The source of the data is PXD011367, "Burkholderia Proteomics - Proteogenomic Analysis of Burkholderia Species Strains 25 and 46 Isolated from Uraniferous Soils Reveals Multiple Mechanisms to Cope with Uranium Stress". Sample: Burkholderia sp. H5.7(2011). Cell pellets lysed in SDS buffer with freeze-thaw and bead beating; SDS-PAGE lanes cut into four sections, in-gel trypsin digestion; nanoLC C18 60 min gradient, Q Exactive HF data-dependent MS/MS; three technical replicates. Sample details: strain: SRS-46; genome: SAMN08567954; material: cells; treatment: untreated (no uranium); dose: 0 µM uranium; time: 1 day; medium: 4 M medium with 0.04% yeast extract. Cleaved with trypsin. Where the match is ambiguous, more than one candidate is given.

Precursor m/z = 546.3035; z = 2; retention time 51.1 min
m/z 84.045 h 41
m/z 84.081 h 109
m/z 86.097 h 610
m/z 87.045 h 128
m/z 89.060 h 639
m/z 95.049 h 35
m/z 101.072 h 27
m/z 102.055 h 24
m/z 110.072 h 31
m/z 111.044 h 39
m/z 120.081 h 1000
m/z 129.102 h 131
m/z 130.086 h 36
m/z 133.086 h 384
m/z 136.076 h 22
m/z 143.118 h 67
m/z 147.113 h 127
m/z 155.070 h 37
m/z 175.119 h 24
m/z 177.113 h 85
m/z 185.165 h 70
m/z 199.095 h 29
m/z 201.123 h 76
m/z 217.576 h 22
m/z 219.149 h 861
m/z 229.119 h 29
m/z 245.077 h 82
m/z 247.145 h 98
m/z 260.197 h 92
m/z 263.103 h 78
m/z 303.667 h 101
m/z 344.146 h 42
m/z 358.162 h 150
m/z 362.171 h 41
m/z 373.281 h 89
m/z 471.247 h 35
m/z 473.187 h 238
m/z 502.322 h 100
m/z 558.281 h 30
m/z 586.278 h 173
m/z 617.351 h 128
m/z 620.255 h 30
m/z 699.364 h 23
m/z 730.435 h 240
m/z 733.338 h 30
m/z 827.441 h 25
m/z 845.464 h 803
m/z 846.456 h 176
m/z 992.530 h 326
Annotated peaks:
147.113,y1 +K
260.197,y2 +L
373.281,y3 +L
502.322,y4 +E
617.351,y5 +D
730.435,y6 +L
845.464,y7 +D
992.530,y8 +F
247.145,b2 +VF
362.171,b3 +D
129.102,y1-H2O
130.086,y1-NH3
219.149,a2
201.123,DL-CO internal
229.119,DL internal
245.077,DE internal
263.103,FD internal
344.146,DLD internal
358.162,LDE internal
471.247,LDEL internal
473.187,DLDE internal
84.045,imm. E-H2O
84.081,imm. K-NH3
86.097,imm. L/I
102.055,imm. E
120.081,imm. F
Interpretation: VFDLDELLK - 99%
Modified residues: none; Elemental formula: C51H82N10O16; Monoisotopic mass: 1090.5910 Da; Error: +1.3 ppm; Intensity explained: 71%; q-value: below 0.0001; Observed mass: 1090.592 Da